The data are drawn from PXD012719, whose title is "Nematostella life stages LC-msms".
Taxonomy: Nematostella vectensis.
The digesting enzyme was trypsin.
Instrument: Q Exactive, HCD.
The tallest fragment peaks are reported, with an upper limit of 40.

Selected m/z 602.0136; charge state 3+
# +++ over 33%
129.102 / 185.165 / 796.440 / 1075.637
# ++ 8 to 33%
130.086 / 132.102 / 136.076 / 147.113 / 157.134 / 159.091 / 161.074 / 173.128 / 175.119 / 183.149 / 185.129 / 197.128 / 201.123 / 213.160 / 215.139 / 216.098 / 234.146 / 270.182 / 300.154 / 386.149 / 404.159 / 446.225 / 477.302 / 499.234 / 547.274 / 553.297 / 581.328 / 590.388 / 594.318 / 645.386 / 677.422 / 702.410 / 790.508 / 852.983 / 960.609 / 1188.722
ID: VLGMNTIDGLLSLTTKK (99%)
Molecular formula: C79H142N20O25S; Monoisotopic mass: 1803.0176 Da; Share of listed intensity explained: 69%; Backbone bonds with an ion: 13 of 16; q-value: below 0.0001; Protein match: S1 motif domain-containing protein (NEMVEDRAFT_v1g244138, A7SBJ3); Organism: Nematostella vectensis; Observed mass: 1803.019 Da; Residues the ladder does not order: G9-L10, T14-K16
Assigned peaks:
185.165 a2
1075.637 y10
129.102 y1-H2O
796.440 y15^2
213.160 b2
960.609 y9
677.422 y6
201.123 internal-LS
404.159 internal-GMNT
477.302 y4
702.410 y13^2
1188.722 y11
216.098 internal-NT
790.508 y7
270.182 b3
147.113 y1
852.983 y16^2
173.128 internal-LS-CO
130.086 y1-NH3
197.128 internal-TI-H2O
590.388 y5
645.386 y12^2
215.139 internal-TI